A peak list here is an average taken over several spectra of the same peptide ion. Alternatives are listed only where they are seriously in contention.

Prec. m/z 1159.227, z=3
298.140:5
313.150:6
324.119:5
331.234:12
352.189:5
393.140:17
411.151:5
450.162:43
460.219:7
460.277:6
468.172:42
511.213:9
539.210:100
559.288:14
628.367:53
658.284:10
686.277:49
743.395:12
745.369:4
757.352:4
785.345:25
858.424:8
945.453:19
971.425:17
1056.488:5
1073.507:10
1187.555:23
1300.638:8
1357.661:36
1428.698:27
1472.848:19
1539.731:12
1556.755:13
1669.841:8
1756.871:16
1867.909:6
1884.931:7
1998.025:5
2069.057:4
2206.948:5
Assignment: Q[Gln->pyro-Glu]DPSGAFVWTTYAALQSLQAGLNQSDDPAEIAK 0.99
Elemental formula: C154H231N39O53
Protein match: Leu/Ile/Val-binding protein (livJ, P0AD96)
Location: 293-325
Taxon: Escherichia coli
Residues the ladder does not order: Q1-P3, T10-A13, P28-A29, I31-K33
Fragment matches:
mz,ion
539.210,b_6
628.367,y_6
686.277,b_7
450.162,b_5-H2O
468.172,b_5
1357.661,y_13
1428.698,y_14
785.345,b_8
1187.555,y_11
945.453,y_9
393.140,b_4-H2O
971.425,b_9
1756.871,y_17
559.288,internal PSGAFV
1556.755,y_15
331.234,y_3
1539.731,y_15-NH3
743.395,y_7
1073.507,y_10
658.284,a_7
511.213,a_6
1300.638,y_12
858.424,y_8
1669.841,y_16
1884.931,y_18
460.219,internal PSGAF
313.150,internal PSGA
1867.909,y_18-NH3
460.277,y_4
298.140,internal PAE
1056.488,y_10-NH3
1998.025,y_19
324.119,b_3
411.151,b_4
2069.057,y_20
757.352,a_8

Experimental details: Species sampled: Escherichia coli. Tandem mass spectra were obtained by HCD.